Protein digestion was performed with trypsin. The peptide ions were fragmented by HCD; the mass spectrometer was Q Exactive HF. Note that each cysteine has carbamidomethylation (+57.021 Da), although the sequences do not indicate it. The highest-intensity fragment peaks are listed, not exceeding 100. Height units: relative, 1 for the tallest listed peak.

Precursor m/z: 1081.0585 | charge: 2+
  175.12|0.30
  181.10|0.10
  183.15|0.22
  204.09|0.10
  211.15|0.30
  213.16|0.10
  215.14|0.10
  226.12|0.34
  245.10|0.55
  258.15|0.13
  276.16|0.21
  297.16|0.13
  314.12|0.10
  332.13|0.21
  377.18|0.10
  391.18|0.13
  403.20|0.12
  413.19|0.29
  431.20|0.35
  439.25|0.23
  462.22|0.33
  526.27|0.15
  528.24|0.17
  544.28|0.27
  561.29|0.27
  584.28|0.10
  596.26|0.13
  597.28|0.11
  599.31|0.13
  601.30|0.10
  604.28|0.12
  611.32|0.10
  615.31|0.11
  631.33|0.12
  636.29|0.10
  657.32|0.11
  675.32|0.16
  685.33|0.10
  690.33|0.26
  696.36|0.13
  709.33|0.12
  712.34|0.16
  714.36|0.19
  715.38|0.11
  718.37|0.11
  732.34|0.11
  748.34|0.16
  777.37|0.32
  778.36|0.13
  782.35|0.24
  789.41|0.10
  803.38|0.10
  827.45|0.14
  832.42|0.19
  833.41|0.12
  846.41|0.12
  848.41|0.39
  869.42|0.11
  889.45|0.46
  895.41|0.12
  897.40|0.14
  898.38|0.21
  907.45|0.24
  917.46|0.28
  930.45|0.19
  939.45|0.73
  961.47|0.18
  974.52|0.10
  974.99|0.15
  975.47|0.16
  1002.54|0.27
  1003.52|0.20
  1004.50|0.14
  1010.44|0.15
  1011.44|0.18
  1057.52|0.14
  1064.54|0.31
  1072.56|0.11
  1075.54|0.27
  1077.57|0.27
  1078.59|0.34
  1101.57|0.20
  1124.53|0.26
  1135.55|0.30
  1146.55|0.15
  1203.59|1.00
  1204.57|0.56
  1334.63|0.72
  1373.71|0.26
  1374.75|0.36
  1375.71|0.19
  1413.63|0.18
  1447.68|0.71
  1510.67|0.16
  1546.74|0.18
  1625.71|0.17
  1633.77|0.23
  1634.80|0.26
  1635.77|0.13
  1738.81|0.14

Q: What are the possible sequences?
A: LGIPM(ox)SVLMGANIASEVADEK
How sure: 0.99
Competing matches: nothing close

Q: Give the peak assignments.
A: 258.15 (y2-H2O), 276.16 (y2), 332.13 (internal PM(ox)S), 391.18 (y3), 462.22 (y4), 561.29 (y5), 615.31 (b6), 675.32 (internal PM(ox)SVLM), 690.33 (y6), 696.36 (b7-H2O), 777.37 (y7), 848.41 (y8), 907.45 (y18-CH4SO 2+), 930.45 (y18-H2O 2+), 939.45 (y18 2+), 961.47 (y9), 1057.52 (y10-H2O), 1075.54 (y10), 1146.55 (y11), 1203.59 (y12), 1334.63 (y13)

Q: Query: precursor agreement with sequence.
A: Referenced to the computed m/z of 1081.0476, the error is +10.1 ppm.

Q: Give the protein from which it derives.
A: Glycerol-3-phosphate dehydrogenase [NAD(+)], cytoplasmic (GPD1, P21695), residues 140 to 160.

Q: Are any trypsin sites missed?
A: The peptide contains none.

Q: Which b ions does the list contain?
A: b6.